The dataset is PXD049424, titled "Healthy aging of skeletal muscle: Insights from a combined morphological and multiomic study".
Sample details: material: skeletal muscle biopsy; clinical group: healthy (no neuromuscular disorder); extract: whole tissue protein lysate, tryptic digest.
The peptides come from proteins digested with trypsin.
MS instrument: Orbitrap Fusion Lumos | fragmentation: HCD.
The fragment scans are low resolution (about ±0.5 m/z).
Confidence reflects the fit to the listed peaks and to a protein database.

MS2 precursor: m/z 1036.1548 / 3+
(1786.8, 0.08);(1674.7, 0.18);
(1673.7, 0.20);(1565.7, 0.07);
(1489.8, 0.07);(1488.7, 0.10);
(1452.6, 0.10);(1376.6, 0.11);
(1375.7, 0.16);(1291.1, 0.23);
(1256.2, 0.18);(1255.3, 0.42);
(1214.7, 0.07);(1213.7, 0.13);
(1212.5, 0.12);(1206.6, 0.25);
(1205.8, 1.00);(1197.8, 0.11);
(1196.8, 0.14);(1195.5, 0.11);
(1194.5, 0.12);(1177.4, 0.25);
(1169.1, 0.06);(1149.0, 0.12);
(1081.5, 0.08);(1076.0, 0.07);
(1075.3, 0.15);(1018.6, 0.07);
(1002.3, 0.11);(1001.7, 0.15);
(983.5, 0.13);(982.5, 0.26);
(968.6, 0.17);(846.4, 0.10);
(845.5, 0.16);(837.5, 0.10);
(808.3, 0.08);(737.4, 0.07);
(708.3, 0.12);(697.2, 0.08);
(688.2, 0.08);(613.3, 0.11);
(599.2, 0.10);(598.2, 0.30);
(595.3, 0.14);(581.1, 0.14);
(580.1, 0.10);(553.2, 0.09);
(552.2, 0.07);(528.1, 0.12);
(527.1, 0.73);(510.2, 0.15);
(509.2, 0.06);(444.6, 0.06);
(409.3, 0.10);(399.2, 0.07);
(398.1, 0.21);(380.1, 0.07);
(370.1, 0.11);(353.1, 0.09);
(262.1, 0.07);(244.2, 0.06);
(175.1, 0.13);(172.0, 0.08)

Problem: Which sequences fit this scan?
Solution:
- (-17.03)-QDGNEAVGGFFSQIGQLYMVHHLWAYR - 0.99

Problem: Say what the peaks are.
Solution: y1 = 175.1 | b4-H2O = 380.1 | b4 = 398.1 | b4 isotope = 399.2 | y3 = 409.3 | b5-H2O = 509.2 | b5-NH3 = 510.2 | b5 = 527.1 | b5 isotope = 528.1 | b11^2 or y13-NH3^3 = 553.2 | b6-H2O = 580.1 | b6-NH3 = 581.1 | y4 = 595.3 | b6 = 598.2 | b6 isotope = 599.2 | y10^2 = 688.2 | b7 = 697.2 | y5 = 708.3 | y13^2 = 837.5 | y6 = 845.5 | y6 isotope = 846.4 | y7 = 982.5 | y7 isotope = 983.5 | y16^2 = 1001.7 | y17^2 = 1075.3 | y8 = 1081.5 | y18^2 = 1149.0 | y19^2 = 1177.4 | y9-H2O = 1194.5 | y20^2 = 1205.8 | y9 = 1212.5 | y21^2 = 1255.3 | y22^2 = 1291.1 | y10 = 1375.7 | y10 isotope = 1376.6 | y11 = 1488.7 | y11 isotope = 1489.8 | y13 = 1673.7 | y13 isotope = 1674.7 | y14 = 1786.8

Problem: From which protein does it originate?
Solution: Protein NipSnap homolog 2 (NIPSNAP2, O75323), residues 214 to 240.

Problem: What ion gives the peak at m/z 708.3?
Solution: m/z 708.3 is y5: the last 5 residues (LWAYR), charge 1+.